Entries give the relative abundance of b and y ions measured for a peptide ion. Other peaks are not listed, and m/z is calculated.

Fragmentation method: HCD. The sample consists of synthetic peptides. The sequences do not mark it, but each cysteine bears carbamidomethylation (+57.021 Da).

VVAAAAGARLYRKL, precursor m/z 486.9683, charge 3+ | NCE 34
pk 132.1019 1 [y1], pk 199.1441 12 [b2], pk 260.1969 1 [y2], pk 270.1812 2 [b3], pk 341.2183 1 [b4],
pk 412.2554 1 [b5], pk 424.7769 1 [y6^2], pk 460.2954 1 [y7^2], pk 488.8062 1 [y8^2], pk 524.3247 3 [y9^2],
pk 559.8433 9 [y10^2], pk 579.3613 1 [y4], pk 595.3618 16 [y11^2], pk 600.3540 1 [b12^2], pk 630.8804 100 [y12^2],
pk 680.4146 15 [y13^2], pk 692.4454 1 [y5], pk 976.6050 1 [y8], pk 1118.6793 1 [y10]

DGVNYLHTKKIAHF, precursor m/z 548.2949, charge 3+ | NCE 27
pk 166.0863 7 [y1], pk 173.0557 7 [b2], pk 272.1241 12 [b3], pk 303.1452 4 [y2], pk 308.1843 1 [y5^2],
pk 372.2318 1 [y6^2], pk 374.1823 2 [y3], pk 386.1670 2 [b4], pk 422.7556 3 [y7^2], pk 487.2664 3 [y4],
pk 491.2851 17 [y8^2], pk 547.8271 19 [y9^2], pk 549.2303 2 [b5], pk 578.8091 1 [b10^2], pk 615.3613 2 [y5],
pk 629.3588 22 [y10^2], pk 635.3511 1 [b11^2], pk 670.8697 1 [b12^2], pk 686.3802 100 [y11^2], pk 735.9144 14 [y12^2],
pk 739.3992 6 [b13^2], pk 743.4563 1 [y6], pk 764.4252 3 [y13^2], pk 799.3734 1 [b7], pk 844.5040 2 [y7],
pk 900.4210 1 [b8], pk 981.5629 2 [y8], pk 1028.5160 1 [b9]

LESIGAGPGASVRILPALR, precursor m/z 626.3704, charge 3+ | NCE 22
pk 175.1190 1 [y1], pk 243.1339 35 [b2], pk 330.1660 16 [b3], pk 419.7847 1 [y7^2], pk 443.2500 6 [b4],
pk 456.2929 1 [y4], pk 500.2715 2 [b5], pk 512.8349 1 [y9^2], pk 548.3535 1 [y10^2], pk 571.3086 5 [b6],
pk 576.8642 1 [y11^2], pk 625.3906 16 [y12^2], pk 628.3301 2 [b7], pk 653.9013 42 [y13^2], pk 689.4199 19 [y14^2],
pk 717.9306 100 [y15^2], pk 774.4727 15 [y16^2], pk 782.4043 1 [b9], pk 817.9886 63 [y17^2], pk 853.4414 1 [b10],
pk 882.5099 4 [y18^2]

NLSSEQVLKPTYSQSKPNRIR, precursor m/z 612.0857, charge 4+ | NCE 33
pk 175.1190 3 [y1], pk 228.1343 15 [b2], pk 288.2030 1 [y2], pk 315.1663 2 [b3], pk 435.7670 1 [y7^2],
pk 482.9319 5 [y12^3], pk 525.6302 3 [y13^3], pk 531.2409 5 [b5], pk 543.3123 2 [y9^2], pk 596.3477 3 [y15^3],
pk 599.3273 3 [b11^2], pk 624.8440 3 [y10^2], pk 639.0339 7 [y16^3], pk 655.3998 2 [y5], pk 675.3679 2 [y11^2],
pk 682.0481 8 [y17^3], pk 711.0588 21 [y18^3], pk 723.8942 65 [y12^2], pk 740.0695 100 [y19^3], pk 777.7642 6 [y20^3],
pk 787.9417 18 [y13^2], pk 844.4838 29 [y14^2], pk 894.0179 13 [y15^2], pk 958.0472 4 [y16^2], pk 1022.5685 1 [y17^2]

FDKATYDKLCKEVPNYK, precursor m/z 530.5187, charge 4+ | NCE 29
pk 147.1128 49 [y1], pk 261.1396 24 [y4^2], pk 263.1026 11 [b2], pk 310.1761 9 [y2], pk 310.6738 3 [y5^2],
pk 391.1976 5 [b3], pk 421.1900 3 [b7^2], pk 424.2191 7 [y3], pk 426.9007 7 [y10^3], pk 439.2425 2 [y7^2],
pk 457.5640 5 [b11^3], pk 462.2347 3 [b4], pk 465.2430 11 [y11^3], pk 500.5782 18 [b12^3], pk 519.2579 12 [y8^2],
pk 519.5974 2 [y12^3], pk 521.2719 100 [y4], pk 533.6010 25 [b13^3], pk 553.2800 6 [y13^3], pk 563.2824 4 [b5],
pk 575.7999 10 [y9^2], pk 576.9590 6 [y14^3], pk 619.6573 25 [y15^3], pk 620.3402 26 [y5], pk 621.7948 6 [b10^2],
pk 639.8474 9 [y10^2], pk 657.9996 28 [y16^3], pk 658.3206 33 [b16^3], pk 685.8423 9 [b11^2], pk 697.3608 14 [y11^2],
pk 749.3828 7 [y6], pk 750.3636 12 [b12^2], pk 778.8925 7 [y12^2], pk 799.8978 5 [b13^2], pk 829.4163 4 [y13^2],
pk 841.3727 4 [b7], pk 864.9349 7 [y14^2]

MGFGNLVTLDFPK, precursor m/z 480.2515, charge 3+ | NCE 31
pk 147.1128 33 [y1], pk 189.0692 47 [b2], pk 244.1656 100 [y2], pk 310.1761 14 [y5^2], pk 391.2340 74 [y3],
pk 506.2609 59 [y4], pk 507.2020 14 [b5], pk 619.3450 21 [y5], pk 620.2861 12 [b6], pk 720.3926 63 [y6],
pk 819.4611 17 [y7], pk 932.5452 13 [y8]

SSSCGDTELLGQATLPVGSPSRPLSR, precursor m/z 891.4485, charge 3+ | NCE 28
pk 175.0713 6 [b2], pk 175.1190 2 [y1], pk 262.1034 1 [b3], pk 262.1510 1 [y2], pk 314.6981 1 [y5^2],
pk 406.7405 5 [y7^2], pk 422.1340 3 [b4], pk 450.2565 1 [y8^2], pk 472.2878 2 [y4], pk 478.7672 8 [y9^2],
pk 479.1555 1 [b5], pk 528.3015 1 [y10^2], pk 576.8278 39 [y11^2], pk 594.1824 5 [b6], pk 633.3699 8 [y12^2],
pk 683.8937 12 [y13^2], pk 695.2301 3 [b7], pk 719.4122 20 [y14^2], pk 783.4415 13 [y15^2], pk 811.9523 100 [y16^2],
pk 824.2727 4 [b8], pk 868.4943 47 [y17^2], pk 925.0363 29 [y18^2], pk 937.3568 4 [b9], pk 989.5576 17 [y19^2],
pk 1040.0814 18 [y20^2], pk 1050.4408 3 [b10], pk 1097.5950 10 [y21^2], pk 1126.1057 28 [y22^2], pk 1152.6484 1 [y11],
pk 1206.1210 8 [y23^2], pk 1235.5209 1 [b12], pk 1249.6370 6 [y24^2], pk 1306.5580 1 [b13]

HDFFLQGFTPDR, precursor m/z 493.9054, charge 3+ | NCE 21
pk 175.1190 4 [y1], pk 194.1030 5 [y3^2], pk 244.6268 6 [y4^2], pk 253.0931 4 [b2], pk 274.1186 2 [b4^2],
pk 290.1459 1 [y2], pk 318.1610 4 [y5^2], pk 330.6606 23 [b5^2], pk 346.6718 1 [y6^2], pk 387.1987 48 [y3],
pk 394.6899 13 [b6^2], pk 400.1616 7 [b3], pk 410.7010 9 [y7^2], pk 423.2007 16 [b7^2], pk 467.2431 1 [y8^2],
pk 488.2463 58 [y4], pk 496.7349 2 [b8^2], pk 547.2300 83 [b4], pk 635.3148 20 [y5], pk 660.3140 62 [b5],
pk 692.3362 100 [y6], pk 788.3726 15 [b6], pk 820.3948 13 [y7], pk 845.3940 22 [b7], pk 992.4625 4 [b8],
pk 1093.5101 1 [b9]

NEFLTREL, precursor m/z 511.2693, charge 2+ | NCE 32
pk 132.1019 3 [y1], pk 244.0928 38 [b2], pk 316.1923 1 [y5^2], pk 389.7265 1 [y6^2], pk 391.1612 20 [b3],
pk 417.2456 12 [y3], pk 445.7220 1 [b7^2], pk 504.2453 1 [b4], pk 518.2933 68 [y4], pk 605.2930 1 [b5],
pk 631.3774 75 [y5], pk 778.4457 100 [y6], pk 907.4883 4 [y7]

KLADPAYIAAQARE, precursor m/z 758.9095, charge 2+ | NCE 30
pk 148.0604 1 [y1], pk 242.1863 4 [b2], pk 304.1616 1 [y2], pk 313.2234 6 [b3], pk 375.1987 1 [y3],
pk 428.2504 41 [b4], pk 503.2572 2 [y4], pk 525.3031 1 [b5], pk 545.2880 3 [y10^2], pk 574.2944 3 [y5],
pk 596.3402 2 [b6], pk 645.3315 9 [y6], pk 685.3830 2 [b13^2], pk 758.4155 17 [y7], pk 759.4036 100 [b7],
pk 872.4876 2 [b8], pk 921.4789 6 [y8], pk 943.5247 1 [b9], pk 992.5160 4 [y9], pk 1089.5687 62 [y10],
pk 1204.5957 8 [y11], pk 1275.6328 16 [y12], pk 1388.7168 6 [y13]

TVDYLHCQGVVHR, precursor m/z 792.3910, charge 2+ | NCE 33
pk 175.1190 38 [y1], pk 201.1234 24 [b2], pk 312.1779 21 [y2], pk 316.1503 66 [b3], pk 411.2463 19 [y3],
pk 428.2163 3 [y7^2], pk 445.1973 1 [b7^2], pk 479.2137 20 [b4], pk 496.7458 65 [y8^2], pk 510.3147 4 [y4],
pk 553.2878 16 [y9^2], pk 567.3362 23 [y5], pk 592.2977 6 [b5], pk 634.8195 26 [y10^2], pk 692.3329 35 [y11^2],
pk 695.3947 27 [y6], pk 705.3351 1 [b12^2], pk 729.3566 14 [b6], pk 741.8672 7 [y12^2], pk 855.4254 87 [y7],
pk 889.3873 6 [b7], pk 992.4843 100 [y8], pk 1017.4459 3 [b8], pk 1074.4673 4 [b9], pk 1105.5684 26 [y9],
pk 1173.5358 6 [b10], pk 1268.6317 8 [y10], pk 1272.6041 5 [b11], pk 1383.6586 16 [y11], pk 1409.6631 3 [b12]

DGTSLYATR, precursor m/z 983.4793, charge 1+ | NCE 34
pk 175.1190 32 [y1], pk 274.1034 4 [b3], pk 276.1666 4 [y2], pk 347.2037 5 [y3], pk 361.1354 5 [b4],
pk 474.2195 9 [b5], pk 510.2671 4 [y4], pk 623.3511 3 [y5], pk 637.2828 4 [b6], pk 710.3832 4 [y6],
pk 868.4523 100 [y8]